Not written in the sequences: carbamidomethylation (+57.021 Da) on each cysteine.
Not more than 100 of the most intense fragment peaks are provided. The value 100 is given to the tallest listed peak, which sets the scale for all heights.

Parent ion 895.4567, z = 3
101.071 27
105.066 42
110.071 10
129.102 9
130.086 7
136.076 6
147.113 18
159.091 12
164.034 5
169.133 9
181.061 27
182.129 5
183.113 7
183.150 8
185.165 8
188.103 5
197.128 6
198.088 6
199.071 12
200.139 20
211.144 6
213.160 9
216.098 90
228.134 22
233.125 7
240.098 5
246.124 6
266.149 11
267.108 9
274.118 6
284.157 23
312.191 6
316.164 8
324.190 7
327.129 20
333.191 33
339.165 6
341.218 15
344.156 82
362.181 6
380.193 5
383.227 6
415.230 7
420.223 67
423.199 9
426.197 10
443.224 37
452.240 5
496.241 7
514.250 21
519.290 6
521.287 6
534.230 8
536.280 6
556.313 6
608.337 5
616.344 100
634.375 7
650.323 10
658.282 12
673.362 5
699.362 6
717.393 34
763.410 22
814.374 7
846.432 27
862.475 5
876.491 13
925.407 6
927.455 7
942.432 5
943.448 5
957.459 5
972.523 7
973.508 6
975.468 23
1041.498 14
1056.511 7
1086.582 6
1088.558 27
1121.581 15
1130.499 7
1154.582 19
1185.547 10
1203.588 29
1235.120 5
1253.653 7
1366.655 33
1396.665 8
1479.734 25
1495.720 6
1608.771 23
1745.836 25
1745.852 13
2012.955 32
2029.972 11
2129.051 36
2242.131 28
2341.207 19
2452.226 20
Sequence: SQQVIVQGVHELYDLEETPVSWK, almost certain, 99%
Mods: none | Formula: C121H186N30O39 | Monoisotopic mass: 2683.3493 Da | Precursor mass error: -0.4 ppm | Share of listed intensity explained: 72% | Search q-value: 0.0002 | Precursor neutral mass: 2683.348 Da | Order not fixed by the main ion series: S1-Q2, Q7-V9
What each peak is: 147.113 = y1+, 333.191 = y2+, 420.223 = y3+, 519.290 = y4+, 616.344 = y5+, 717.393 = y6+, 846.432 = y7+, 975.468 = y8+, 1088.558 = y9+, 1203.588 = y10+, 1366.655 = y11+, 1479.734 = y12+, 1608.771 = y13+, 1745.836 = y14+, 2029.972 = y17+, 2129.051 = y18+, 2242.131 = y19+, 1121.581 = y19++, 2341.207 = y20+, 216.098 = b2+, 344.156 = b3+, 443.224 = b4+, 556.313 = b5+, 129.102 = y1-H2O+, 130.086 = y1-NH3+, 957.459 = y8-H2O+, 2012.955 = y17-NH3+, 1056.511 = y18-NH3++, 2452.226 = y21-NH3+, 198.088 = b2-H2O+, 199.071 = b2-NH3+, 327.129 = b3-NH3+, 426.197 = b4-NH3+, 188.103 = a2+, 316.164 = a3+, 415.230 = a4+, 169.133 = internal PV-CO, 185.165 = internal VI-CO, 197.128 = internal PV, 200.139 = internal QV-CO, 213.160 = internal VI, 228.134 = internal QV, 246.124 = internal SW-CO, 267.108 = internal HE, 274.118 = internal SW, 341.218 = internal QVI, 362.181 = internal HEL-H2O, 380.193 = internal HEL, 423.199 = internal GVHE, 101.071 = immonium Q, 110.071 = immonium H, 136.076 = immonium Y, 159.091 = immonium W

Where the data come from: The proteins were cleaved with trypsin. Acquisition instrument: Orbitrap Fusion Lumos.